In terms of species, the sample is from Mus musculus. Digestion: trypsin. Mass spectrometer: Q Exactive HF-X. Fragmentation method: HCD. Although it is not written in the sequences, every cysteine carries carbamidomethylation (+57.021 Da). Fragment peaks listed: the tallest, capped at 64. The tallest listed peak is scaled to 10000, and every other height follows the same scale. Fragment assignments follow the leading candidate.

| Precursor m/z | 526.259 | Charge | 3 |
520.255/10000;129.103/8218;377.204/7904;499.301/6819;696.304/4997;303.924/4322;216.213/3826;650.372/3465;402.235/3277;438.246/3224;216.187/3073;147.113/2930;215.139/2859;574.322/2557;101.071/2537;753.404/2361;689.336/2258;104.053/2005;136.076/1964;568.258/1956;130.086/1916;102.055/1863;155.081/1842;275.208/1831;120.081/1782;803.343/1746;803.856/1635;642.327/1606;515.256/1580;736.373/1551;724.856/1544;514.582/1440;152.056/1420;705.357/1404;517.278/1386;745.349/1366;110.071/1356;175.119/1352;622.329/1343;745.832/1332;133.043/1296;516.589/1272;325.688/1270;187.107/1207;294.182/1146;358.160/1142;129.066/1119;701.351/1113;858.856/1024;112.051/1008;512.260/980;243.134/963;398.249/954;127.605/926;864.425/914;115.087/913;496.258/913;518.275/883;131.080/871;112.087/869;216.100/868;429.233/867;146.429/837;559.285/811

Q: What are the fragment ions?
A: 101.071 a1; 112.087 R-NH3 immonium; 120.081 F immonium; 129.103 y1-H2O; 130.086 y1-NH3; 133.043 C(cam) immonium; 147.113 y1; 294.182 y2; 377.204 b7++; 438.246 b4-NH3; 496.258 b9-H2O++; 520.255 precursor-H2O+++; 568.258 y4; 622.329 b6-NH3; 689.336 y11++; 696.304 y5; 724.856 y12++; 736.373 b7-NH3; 753.404 b7; 864.425 b8-NH3

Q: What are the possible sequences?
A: QAVRPSNQQNCFK (prob. 99%)

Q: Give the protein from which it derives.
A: Thrombospondin type-1 domain-containing protein 7A (Thsd7a, Q69ZU6), residues 90 to 102.